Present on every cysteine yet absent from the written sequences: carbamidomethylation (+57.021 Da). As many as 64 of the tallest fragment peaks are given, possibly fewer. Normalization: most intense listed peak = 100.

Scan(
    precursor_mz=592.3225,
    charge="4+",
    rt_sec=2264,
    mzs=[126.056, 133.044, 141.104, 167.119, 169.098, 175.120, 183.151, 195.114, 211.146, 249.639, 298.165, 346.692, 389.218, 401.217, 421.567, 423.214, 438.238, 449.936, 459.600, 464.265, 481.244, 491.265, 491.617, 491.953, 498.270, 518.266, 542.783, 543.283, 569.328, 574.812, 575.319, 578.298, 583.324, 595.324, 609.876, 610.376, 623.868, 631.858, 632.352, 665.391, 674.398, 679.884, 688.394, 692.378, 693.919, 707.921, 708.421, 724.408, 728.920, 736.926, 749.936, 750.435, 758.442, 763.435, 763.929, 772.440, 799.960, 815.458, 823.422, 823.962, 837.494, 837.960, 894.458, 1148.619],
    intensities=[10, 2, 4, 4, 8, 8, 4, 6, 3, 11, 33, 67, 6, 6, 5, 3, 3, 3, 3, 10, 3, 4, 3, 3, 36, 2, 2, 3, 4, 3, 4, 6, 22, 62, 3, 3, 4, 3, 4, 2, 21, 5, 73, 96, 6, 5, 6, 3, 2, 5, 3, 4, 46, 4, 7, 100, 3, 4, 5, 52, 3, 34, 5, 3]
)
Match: EHRAPRPHLAPLPAMPPPPER 0.99
Modifications: none | Mass error: +0.8 ppm | Protein: Ataxin-2-like protein (LOC113495904, A0A7E5VQT9) | Location: 313-333
Ions assigned:
772.440	b14++
692.378	y6
688.394	b12++
346.692	y6++
595.324	y5
498.270	y4
837.960	b15++
298.165	y5++
583.324	b10++
249.639	y4++
175.120	y1
169.098	int AP
763.929	b14-NH3++
389.218	b10+++
578.298	y5-NH3
195.114	int PP
401.217	y3
736.926	b13++
421.567	b11+++
679.884	b12-NH3++
894.458	y8
823.422	y7
763.435	b14-H2O++
167.119	int PP-CO
183.151	int PL-CO
141.104	int AP-CO
491.265	b8++
575.319	b10-NH3++ iso1
481.244	y4-NH3
491.953	b13+++ iso1
211.146	int PL
1148.619	b10-NH3
631.858	b11++
423.214	b3
491.617	b13+++
574.812	b10-NH3++
518.266	int PPPPE

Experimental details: Source organism: Trichoplusia ni. Recorded for this sample: strain: High Five cells; material: purified recombinant human UBR4/KCMF1/CALM1 complex with copurified insect proteins; extract: HisTrap affinity and size-exclusion purification. Proteins were proteolysed with trypsin. For these measurements the instrument was Orbitrap Exploris 480 and fragmentation was done by HCD.